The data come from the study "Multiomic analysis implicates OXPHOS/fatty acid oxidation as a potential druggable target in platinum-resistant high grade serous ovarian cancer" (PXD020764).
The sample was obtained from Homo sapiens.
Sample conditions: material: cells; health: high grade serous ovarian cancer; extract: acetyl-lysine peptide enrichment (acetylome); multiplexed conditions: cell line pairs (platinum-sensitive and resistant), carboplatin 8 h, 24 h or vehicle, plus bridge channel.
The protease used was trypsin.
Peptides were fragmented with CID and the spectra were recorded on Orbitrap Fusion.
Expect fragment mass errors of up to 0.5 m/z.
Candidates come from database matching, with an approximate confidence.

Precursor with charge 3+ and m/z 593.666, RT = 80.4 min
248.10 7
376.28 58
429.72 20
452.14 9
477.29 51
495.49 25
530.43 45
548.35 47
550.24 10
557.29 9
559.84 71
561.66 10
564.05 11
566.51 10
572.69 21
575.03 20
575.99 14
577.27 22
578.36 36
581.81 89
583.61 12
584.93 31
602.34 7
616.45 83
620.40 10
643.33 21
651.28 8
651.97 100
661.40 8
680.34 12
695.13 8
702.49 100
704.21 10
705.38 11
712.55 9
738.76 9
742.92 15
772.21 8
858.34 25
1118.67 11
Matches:
- (tmt)-WSNAK(ac)MEIATK(tmt): 0.99
Modified residues: a TMT 6/10/11-plex tag on the N-terminus, acetylation on K5 and a TMT 6/10/11-plex tag on K11; Formula: C74[13C]8H133N17[15N]2O22S; Calculated monoisotopic mass: 1777.9802 Da; Precursor neutral mass: 1777.976 Da; Residues the ladder does not order: W1-N3, A4-K5
Assigned peaks: y1+ at 376.28, b5++ at 429.72, y2+ at 477.29, b6++ at 495.49, y3+ at 548.35, b7++ at 559.84, y8++ at 581.81, b8++ at 616.45, b9++ at 651.97, y4+ at 661.40, b10++ at 702.49, b5+ at 858.34, b7+ at 1118.67